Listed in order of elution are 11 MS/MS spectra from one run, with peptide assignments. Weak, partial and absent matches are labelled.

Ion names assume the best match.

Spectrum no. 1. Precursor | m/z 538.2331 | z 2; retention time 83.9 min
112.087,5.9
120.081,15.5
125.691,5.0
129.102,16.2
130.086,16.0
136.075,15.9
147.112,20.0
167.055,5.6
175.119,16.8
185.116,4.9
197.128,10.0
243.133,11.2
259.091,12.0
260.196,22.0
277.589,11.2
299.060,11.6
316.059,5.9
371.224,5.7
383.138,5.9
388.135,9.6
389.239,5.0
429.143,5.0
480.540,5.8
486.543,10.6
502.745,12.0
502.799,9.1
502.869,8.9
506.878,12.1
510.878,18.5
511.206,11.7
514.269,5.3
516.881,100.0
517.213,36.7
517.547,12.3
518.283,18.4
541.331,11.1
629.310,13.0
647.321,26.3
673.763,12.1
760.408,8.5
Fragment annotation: 147.112: y1 +K, 260.196: y2 +L, 389.239: y3 +E, 518.283: y4 +E, 647.321: y5 +E, 760.408: y6 +L, 316.059: b3 +C[+39.9949]GD, 429.143: b4 +L, 129.102: y1-H2O, 130.086: y1-NH3, 371.224: y3-H2O, 629.310: y5-H2O, 388.135: internal-EEE
Candidate: C[+39.9949]GDLEEELK (confidence 70%); none of these (confidence 30%)

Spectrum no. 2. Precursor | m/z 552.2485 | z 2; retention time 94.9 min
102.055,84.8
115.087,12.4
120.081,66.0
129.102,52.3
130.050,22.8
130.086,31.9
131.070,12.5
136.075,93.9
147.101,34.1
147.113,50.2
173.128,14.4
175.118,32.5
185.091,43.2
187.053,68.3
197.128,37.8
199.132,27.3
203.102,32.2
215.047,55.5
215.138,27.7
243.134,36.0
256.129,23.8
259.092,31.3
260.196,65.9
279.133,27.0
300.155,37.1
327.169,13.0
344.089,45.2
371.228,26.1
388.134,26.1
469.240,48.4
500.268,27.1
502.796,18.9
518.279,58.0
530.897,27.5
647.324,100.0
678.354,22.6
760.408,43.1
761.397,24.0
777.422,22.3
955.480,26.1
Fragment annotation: 147.113: y1 +K, 260.196: y2 +L, 518.279: y4 +EE, 647.324: y5 +E, 760.408: y6 +L, 215.047: b2 +C[+39.9949]A, 344.089: b3 +E, 129.102: y1-H2O, 130.086: y1-NH3, 371.228: y3-H2O, 500.268: y4-H2O, 187.053: a2, 388.134: internal-EEE, 102.055: imm. E
Candidate: C[+39.9949]AELEEELK (confidence 75%); none of these (confidence 25%)

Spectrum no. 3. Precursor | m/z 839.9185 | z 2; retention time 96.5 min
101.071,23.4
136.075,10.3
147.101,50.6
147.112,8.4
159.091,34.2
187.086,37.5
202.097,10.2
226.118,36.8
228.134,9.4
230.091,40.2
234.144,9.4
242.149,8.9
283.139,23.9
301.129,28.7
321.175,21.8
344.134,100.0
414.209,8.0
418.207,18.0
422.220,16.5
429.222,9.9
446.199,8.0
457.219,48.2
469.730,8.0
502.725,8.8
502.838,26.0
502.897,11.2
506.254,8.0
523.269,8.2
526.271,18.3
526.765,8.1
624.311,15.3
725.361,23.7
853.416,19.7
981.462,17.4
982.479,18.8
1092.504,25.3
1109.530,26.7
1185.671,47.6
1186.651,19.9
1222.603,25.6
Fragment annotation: 147.112: y1 +K, 234.144: y2 +S, 321.175: y3 +S, 422.220: y4 +T, 523.269: y5 +T, 624.311: y6 +T, 725.361: y7 +T, 853.416: y8 +Q, 981.462: y9 +Q, 1109.530: y10 +Q, 1222.603: y11 +L, 230.091: b1 +[+43.0058]-W, 344.134: b2 +N, 457.219: b3 +L, 418.207: y8-H2O^2, 1092.504: y10-NH3, 202.097: a1, 429.222: a3, 228.134: internal-NL, 242.149: internal-LQ, 101.071: imm. Q, 159.091: imm. W
Candidate: [+43.0058]-WNLLQQQTTTTSSK (confidence 90%)
Calculated mass: 1677.8322 Da
Error: -5.8 ppm
Organism: Homo sapiens
Residues whose order the peaks leave open: none

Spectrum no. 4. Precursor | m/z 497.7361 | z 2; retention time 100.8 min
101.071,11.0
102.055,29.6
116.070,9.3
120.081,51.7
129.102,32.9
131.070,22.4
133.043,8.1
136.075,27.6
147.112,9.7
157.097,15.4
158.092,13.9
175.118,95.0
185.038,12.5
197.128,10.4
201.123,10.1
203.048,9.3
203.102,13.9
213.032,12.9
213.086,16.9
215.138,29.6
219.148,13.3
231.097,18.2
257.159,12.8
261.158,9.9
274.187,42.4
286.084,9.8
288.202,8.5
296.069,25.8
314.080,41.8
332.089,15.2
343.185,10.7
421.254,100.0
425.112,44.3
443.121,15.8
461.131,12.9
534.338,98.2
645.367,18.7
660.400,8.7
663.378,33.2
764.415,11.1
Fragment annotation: 175.118: y1 +R, 274.187: y2 +V, 421.254: y3 +F, 534.338: y4 +L, 663.378: y5 +E, 332.089: b3 +C[+39.9949]ST, 461.131: b4 +E, 158.092: y1-NH3, 257.159: y2-NH3, 645.367: y5-H2O, 213.032: b2-H2O, 314.080: b3-H2O, 443.121: b4-H2O, 203.048: a2, 203.102: internal-TE-CO, 213.086: internal-TE-H2O, 231.097: internal-TE, 261.158: internal-LF, 102.055: imm. E, 120.081: imm. F
Candidate: C[+39.9949]STELFVR (confidence 75%); none of these (confidence 25%)

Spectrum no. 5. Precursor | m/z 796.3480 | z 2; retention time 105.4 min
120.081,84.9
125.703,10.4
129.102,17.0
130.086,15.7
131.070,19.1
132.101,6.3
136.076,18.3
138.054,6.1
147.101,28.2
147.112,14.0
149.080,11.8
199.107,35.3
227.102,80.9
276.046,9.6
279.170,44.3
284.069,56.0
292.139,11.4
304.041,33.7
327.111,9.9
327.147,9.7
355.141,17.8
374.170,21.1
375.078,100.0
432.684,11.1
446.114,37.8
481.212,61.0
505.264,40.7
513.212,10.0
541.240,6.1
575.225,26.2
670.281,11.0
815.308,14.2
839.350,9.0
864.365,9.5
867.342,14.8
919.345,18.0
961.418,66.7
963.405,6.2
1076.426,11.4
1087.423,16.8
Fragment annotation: 132.101: y1 +L, 279.170: y2 +F, 505.264: y4 +PE, 575.225: b5, 919.345: b8 +PSC[+57.0215], 1087.423: b10 +PA, 355.141: internal-PPC[+57.0215], 374.170: internal-PEF, 513.212: internal-PSC[+57.0215]PA, 120.081: imm. F, 136.076: imm. Y
Candidate: YGPPC[+57.0215]PSC[+57.0215]PAPEFL (confidence 90%)
Calculated mass: 1590.6847 Da
Error: -2.0 ppm
Organism: Homo sapiens
Residues whose order the peaks leave open: Y1-C5, P6-C8, P9-A10, P11-E12

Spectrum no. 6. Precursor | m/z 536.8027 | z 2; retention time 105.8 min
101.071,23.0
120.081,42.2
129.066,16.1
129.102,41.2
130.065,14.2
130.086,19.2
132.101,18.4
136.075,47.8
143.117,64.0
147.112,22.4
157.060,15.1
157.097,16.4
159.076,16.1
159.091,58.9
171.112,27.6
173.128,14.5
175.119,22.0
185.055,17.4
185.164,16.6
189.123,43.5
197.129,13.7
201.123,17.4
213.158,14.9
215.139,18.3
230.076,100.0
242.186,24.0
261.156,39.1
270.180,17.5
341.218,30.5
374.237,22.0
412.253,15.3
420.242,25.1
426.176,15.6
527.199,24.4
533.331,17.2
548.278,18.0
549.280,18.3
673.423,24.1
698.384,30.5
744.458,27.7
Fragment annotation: 147.112: y1 +K, 261.156: y2 +N, 374.237: y3 +I, 673.423: y6 +SLV, 744.458: y7 +A, 230.076: b2 +NN[+0.9840], 129.102: y1-H2O, 130.086: y1-NH3
Candidate: NN[+0.9840]VASLVINK (confidence 80%); N[+0.9840]NVASLVINK (confidence 20%)
Organism: Homo sapiens

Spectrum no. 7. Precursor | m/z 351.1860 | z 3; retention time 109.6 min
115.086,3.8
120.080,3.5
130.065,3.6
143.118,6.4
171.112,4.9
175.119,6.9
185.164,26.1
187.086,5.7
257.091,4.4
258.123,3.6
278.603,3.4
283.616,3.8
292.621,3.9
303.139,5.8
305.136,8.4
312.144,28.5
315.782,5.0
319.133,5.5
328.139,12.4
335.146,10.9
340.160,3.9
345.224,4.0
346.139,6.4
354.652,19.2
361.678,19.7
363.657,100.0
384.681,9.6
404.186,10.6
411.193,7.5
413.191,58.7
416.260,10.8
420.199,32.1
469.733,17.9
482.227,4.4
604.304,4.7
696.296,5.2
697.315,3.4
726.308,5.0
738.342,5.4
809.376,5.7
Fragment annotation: none made
Candidate: no confident match

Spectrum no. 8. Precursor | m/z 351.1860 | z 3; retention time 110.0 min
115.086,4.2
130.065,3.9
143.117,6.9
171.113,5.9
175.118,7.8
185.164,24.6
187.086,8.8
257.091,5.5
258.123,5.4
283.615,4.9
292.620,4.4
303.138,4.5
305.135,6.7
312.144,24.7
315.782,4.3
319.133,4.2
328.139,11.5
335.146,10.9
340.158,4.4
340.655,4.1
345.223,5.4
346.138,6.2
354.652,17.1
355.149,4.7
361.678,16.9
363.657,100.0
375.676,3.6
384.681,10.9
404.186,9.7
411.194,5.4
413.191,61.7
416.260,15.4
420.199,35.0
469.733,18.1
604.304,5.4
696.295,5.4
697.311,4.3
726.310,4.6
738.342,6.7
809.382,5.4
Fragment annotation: none made
Candidate: no reliable match

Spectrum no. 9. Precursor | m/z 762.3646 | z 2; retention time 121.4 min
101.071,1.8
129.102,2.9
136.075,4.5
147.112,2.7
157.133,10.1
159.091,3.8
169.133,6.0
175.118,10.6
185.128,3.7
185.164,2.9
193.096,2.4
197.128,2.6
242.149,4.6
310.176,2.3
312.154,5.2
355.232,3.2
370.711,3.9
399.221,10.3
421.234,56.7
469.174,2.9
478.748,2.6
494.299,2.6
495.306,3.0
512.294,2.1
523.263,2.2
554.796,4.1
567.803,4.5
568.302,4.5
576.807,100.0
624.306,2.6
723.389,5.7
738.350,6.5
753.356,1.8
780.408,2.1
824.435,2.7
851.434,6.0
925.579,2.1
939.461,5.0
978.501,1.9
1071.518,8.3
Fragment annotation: 175.118: y1 +R, 370.711: y6^2, 421.234: y7^2 +T, 478.748: y8^2 +D, 576.807: y10^2 +PV, 469.174: b4, 512.294: y4-NH3, 723.389: y6-NH3, 824.435: y7-NH3, 939.461: y8-NH3, 567.803: y10-H2O^2, 753.356: precursor-H2O^2, 169.133: internal-PV-CO, 197.128: internal-PV, 312.154: internal-DPV, 568.302: y10-H2O^2 iso1
Candidate: C[+39.9949]LDPVDTPNPTRR (confidence 70%); none of these (confidence 30%)

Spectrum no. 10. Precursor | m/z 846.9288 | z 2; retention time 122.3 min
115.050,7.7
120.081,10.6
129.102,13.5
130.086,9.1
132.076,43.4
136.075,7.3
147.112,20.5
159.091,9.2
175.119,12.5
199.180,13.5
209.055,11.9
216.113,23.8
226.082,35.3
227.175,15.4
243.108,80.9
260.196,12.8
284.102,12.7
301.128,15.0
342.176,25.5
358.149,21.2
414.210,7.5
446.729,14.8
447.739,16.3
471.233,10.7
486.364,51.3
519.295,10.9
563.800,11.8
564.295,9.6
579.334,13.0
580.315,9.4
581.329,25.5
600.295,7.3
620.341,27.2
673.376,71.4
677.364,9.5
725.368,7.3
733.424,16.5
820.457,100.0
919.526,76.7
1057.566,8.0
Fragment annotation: 147.112: y1 +K, 725.368: y7, 358.149: b2 +[+57.0215]-WN, 471.233: b3 +L, 129.102: y1-H2O, 130.086: y1-NH3, 216.113: a1, 159.091: imm. W
Candidate: [+57.0215]-WNLLQQQTTTTSSK (confidence 30%); none of these (confidence 70%)

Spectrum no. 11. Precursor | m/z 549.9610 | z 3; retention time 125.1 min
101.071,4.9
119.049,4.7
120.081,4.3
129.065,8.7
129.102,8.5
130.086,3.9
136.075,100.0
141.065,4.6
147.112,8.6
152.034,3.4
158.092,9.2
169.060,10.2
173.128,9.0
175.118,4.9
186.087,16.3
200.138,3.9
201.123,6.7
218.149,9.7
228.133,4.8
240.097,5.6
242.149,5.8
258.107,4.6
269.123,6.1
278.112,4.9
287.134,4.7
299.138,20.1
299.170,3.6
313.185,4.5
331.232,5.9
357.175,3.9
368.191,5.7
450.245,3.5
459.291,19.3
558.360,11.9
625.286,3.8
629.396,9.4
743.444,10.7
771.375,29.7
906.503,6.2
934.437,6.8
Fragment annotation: 147.112: y1 +K, 218.149: y2 +A, 331.232: y3 +L, 459.291: y5 +GA, 558.360: y6 +V, 629.396: y7 +A, 743.444: y8 +N, 906.503: y9 +Y, 186.087: b2 +GQ, 287.134: b3 +T, 129.102: y1-H2O, 130.086: y1-NH3, 200.138: y2-H2O, 201.123: y2-NH3, 169.060: b2-NH3, 269.123: b3-H2O, 368.191: b4-H2O, 625.286: b6-H2O, 158.092: a2, 129.065: internal-GA, 228.133: internal-VQ, 242.149: internal-GAL, 258.107: internal-QQ[+0.9840], 278.112: internal-YN, 299.170: internal-AVGA, 313.185: internal-GALA, 357.175: internal-VQQ[+0.9840], 101.071: imm. Q, 136.075: imm. Y
Candidate: GQTVQQ[+0.9840]VYNAVGALAK (confidence 55%); GQTVQ[+0.9840]QVYNAVGALAK (confidence 40%)

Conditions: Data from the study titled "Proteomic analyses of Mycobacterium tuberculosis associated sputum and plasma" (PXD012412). Species listed for the study: Mycobacterium tuberculosis and Homo sapiens. Recorded for this sample: extract: FASP tryptic digest. Digestion protease: trypsin. Instrument used: Q Exactive. Fragmentation used: HCD.